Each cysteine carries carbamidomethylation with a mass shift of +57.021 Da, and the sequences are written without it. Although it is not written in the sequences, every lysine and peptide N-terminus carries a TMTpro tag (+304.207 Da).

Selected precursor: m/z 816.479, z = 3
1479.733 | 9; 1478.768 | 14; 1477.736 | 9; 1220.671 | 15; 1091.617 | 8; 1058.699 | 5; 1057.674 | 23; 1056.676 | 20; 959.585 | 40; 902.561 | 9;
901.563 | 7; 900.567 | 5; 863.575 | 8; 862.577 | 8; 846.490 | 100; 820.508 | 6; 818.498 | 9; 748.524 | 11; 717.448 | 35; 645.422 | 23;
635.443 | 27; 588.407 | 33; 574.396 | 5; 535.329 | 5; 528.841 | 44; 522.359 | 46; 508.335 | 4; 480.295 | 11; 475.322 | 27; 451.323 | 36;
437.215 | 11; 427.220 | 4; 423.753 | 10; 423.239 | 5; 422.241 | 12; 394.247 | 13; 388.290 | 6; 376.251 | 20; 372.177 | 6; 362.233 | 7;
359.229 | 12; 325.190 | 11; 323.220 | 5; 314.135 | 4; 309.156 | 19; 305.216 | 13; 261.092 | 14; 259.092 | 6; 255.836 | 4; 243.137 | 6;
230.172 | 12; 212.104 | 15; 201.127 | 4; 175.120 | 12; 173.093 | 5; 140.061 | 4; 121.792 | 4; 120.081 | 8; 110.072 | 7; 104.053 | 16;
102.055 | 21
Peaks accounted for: 451.32 = y1, 522.36 = y2, 635.44 = y3, 748.52 = y4, 862.58 = y5, 1056.68 = y7, 528.84 = y7 2+, 376.25 = b1, 475.32 = b2, 588.41 = b3, 717.45 = b4, 846.49 = b5, 959.59 = b6, 818.50 = a5, 173.09 = internal AT, 212.10 = internal PN, 243.14 = internal LE, 259.09 = internal EE, 261.09 = internal ME, 309.16 = internal PPN, 325.19 = internal PNL, 372.18 = internal LEE, 422.24 = internal PPNL, 535.33 = internal PPNLL, 102.06 = E immonium, 104.05 = M immonium, 305.22 = cleaved tag, 863.58 = y5 iso1, 1057.67 = y7 iso1
Likeliest peptide: AVLEELMEATPPNLLAK 99%
PTMs: only the fixed ones | Calculated mass: 2446.4002 Da | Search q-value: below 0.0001 | Source protein: Serine/threonine-protein kinase SMG1 (Smg1, Q8BKX6) | Position in protein: 2280-2296 | Protein's organism: Mus musculus | Residues whose order the peaks leave open: M7-T10

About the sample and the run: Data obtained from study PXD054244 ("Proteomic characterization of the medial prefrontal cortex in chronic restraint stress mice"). The sample was sourced from Mus musculus. Sample conditions: material: medial prefrontal cortex. For digestion, trypsin was used. Which instrument? Orbitrap Fusion Lumos.